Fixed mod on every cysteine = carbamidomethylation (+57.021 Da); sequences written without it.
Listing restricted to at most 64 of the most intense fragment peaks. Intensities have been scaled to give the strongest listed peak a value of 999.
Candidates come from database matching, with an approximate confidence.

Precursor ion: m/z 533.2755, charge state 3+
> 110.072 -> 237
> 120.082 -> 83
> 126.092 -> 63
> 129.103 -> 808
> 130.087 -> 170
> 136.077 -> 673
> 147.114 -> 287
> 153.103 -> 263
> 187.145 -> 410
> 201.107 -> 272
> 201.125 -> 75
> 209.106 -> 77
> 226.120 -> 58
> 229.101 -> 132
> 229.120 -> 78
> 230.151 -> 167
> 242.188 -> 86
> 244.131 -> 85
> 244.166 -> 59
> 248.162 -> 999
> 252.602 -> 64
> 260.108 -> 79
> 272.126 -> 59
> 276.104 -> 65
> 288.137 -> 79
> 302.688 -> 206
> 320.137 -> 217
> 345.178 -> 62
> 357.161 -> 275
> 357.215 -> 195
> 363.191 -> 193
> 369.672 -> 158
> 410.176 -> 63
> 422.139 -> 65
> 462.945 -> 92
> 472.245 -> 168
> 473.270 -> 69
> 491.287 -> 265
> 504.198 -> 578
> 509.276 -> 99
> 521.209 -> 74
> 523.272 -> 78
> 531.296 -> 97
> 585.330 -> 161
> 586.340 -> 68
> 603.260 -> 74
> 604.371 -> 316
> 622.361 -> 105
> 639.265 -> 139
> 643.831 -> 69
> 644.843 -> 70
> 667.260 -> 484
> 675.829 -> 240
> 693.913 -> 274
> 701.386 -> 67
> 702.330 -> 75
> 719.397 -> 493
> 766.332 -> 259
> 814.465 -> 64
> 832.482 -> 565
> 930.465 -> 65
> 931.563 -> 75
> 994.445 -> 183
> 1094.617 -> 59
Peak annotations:
y1-H2O+	129.103
y1-NH3+	130.087
Y immonium	136.077
y1+	147.114
a2+	201.107
LD-CO internal	201.125
b2+	229.101
LD internal	229.120
y2-H2O+	230.151
IK internal	242.188
KD internal	244.131
y2+	248.162
MQ internal	260.108
QM[Oxidation] internal	276.104
y5++	302.688
y3-H2O+	345.178
b3+	357.161
DIK internal	357.215
y3+	363.191
M[Oxidation]YV internal	410.176
DIKD internal	472.245
y4-H2O+	473.270
y4+	491.287
b4+	504.198
b5-CH4SO+	603.260
y5+	604.371
a5+	639.265
b5+	667.260
b11++	675.829
y6-H2O+	701.386
b6-CH4SO+	702.330
y6+	719.397
b6+	766.332
y7-H2O+	814.465
y7+	832.482
b8+	994.445
y9+	1094.617
Best candidate: PMQM[Oxidation]YVLDIKDTK
Est. probability: 99%
PTMs: oxidation on M4 | Calculated monoisotopic mass: 1596.7892 Da | Mass error: +9.7 ppm | Share of listed intensity explained: 74% | From protein: F-box only protein 42 (FBXO42, Q6P3S6) | Protein positions: 643-655 | Taxon: Homo sapiens

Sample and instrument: The biological source of the sample is Homo sapiens. Proteolysis: trypsin. MS/MS fragmentation: HCD.